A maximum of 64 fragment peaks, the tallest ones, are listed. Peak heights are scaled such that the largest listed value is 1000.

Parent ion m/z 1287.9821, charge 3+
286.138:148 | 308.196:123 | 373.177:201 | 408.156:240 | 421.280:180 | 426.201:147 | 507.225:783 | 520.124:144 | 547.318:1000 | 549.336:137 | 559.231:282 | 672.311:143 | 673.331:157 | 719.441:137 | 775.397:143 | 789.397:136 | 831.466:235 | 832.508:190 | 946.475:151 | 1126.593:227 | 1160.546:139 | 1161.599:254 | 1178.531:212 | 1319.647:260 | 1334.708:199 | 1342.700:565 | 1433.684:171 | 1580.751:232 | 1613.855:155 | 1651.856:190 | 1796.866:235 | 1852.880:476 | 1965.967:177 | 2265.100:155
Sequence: DAVSADIPM(ox)YVPPLIGAAVLGGSAFNSASQDNAVGTLTR
Confidence: 0.90
Other candidates: -
Chemical formula: C168H269N45O57S; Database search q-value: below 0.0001; Precursor neutral mass: 3860.924 Da; Order not shown by the fragments: D1-V3, A5-D6, P8-V11, P12-V19, G21-A24, S27-A28, S29-D31, N32-V34, G35-R39
Labelled peaks:
286.138:148 "b3+" | 308.196:123 "int PPL" | 373.177:201 "b4+" | 408.156:240 "int PM(ox)Y" | 421.280:180 "int PPLI" | 426.201:147 "b5-H2O+" | 507.225:783 "int PM(ox)YV" | 520.124:144 "?" | 547.318:1000 "y5+" | 549.336:137 "int PPLIGA" | 559.231:282 "b6+" | 672.311:143 "b7+" | 673.331:157 "?" | 719.441:137 "?" | 775.397:143 "?" | 789.397:136 "?" | 831.466:235 "y8+" | 832.508:190 "?" | 946.475:151 "?" | 1126.593:227 "?" | 1160.546:139 "b11-H2O+" | 1161.599:254 "y11+" | 1178.531:212 "b11+" | 1319.647:260 "y13+" | 1334.708:199 "?" | 1342.700:565 "y28++" | 1433.684:171 "y14+" | 1580.751:232 "y15+" | 1613.855:155 "?" | 1651.856:190 "?" | 1796.866:235 "?" | 1852.880:476 "y19+" | 1965.967:177 "y20+" | 2265.100:155 "?"

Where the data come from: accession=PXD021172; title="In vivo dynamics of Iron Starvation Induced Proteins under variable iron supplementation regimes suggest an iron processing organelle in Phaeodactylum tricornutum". The sample material stems from Phaeodactylum tricornutum. Experimental condition: material: cells. Proteolytic enzyme: trypsin. The experiment used Q Exactive Plus as its mass spectrometer.